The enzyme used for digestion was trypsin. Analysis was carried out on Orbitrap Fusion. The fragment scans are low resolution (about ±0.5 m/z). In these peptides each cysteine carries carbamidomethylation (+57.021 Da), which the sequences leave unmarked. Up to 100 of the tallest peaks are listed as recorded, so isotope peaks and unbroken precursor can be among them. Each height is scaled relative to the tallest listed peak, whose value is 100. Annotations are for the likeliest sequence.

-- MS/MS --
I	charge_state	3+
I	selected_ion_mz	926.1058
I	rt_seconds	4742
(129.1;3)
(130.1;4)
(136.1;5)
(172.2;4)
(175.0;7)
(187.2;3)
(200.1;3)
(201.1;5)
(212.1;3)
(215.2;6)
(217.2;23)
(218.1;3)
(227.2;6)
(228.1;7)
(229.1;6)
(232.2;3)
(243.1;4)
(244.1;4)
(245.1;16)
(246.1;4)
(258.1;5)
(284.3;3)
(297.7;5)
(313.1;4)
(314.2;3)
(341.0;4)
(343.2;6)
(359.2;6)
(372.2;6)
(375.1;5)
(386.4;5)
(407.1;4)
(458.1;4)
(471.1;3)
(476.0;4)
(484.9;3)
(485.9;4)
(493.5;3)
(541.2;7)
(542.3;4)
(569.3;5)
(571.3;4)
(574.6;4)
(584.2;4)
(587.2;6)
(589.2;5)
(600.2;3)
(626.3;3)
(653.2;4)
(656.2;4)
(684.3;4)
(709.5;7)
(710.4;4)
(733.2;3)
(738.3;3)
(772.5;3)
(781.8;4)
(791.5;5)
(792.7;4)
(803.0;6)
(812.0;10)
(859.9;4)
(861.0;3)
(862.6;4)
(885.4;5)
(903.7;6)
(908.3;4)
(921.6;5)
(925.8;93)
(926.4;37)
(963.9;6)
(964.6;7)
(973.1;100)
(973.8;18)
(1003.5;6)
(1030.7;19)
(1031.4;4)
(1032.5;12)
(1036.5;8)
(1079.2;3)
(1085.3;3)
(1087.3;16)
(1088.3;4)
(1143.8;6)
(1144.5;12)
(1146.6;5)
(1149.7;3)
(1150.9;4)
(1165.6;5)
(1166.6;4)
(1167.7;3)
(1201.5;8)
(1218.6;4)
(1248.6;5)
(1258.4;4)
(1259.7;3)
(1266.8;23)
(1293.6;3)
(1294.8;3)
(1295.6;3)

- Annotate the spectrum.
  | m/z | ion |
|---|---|
| 175.0 | y1 +R |
| 232.2 | y2 +G |
| 921.6 | y9 |
| 1036.5 | y10 +D |
| 1248.6 | y12 +PD |
| 973.1 | y18++ |
| 1030.7 | y19++ +D |
| 1087.3 | y20++ +L |
| 1266.8 | y23++ +MNN |
| 245.1 | b2 +ML |
| 372.2 | y4-H2O |
| 217.2 | a2 |
| 1144.5 | y21++ or a10 |
| 136.1 | immonium Y |

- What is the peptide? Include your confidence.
  MLMNNLDPENAERPDDLVVYGGTGR
How sure: 0.99

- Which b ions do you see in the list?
  b2.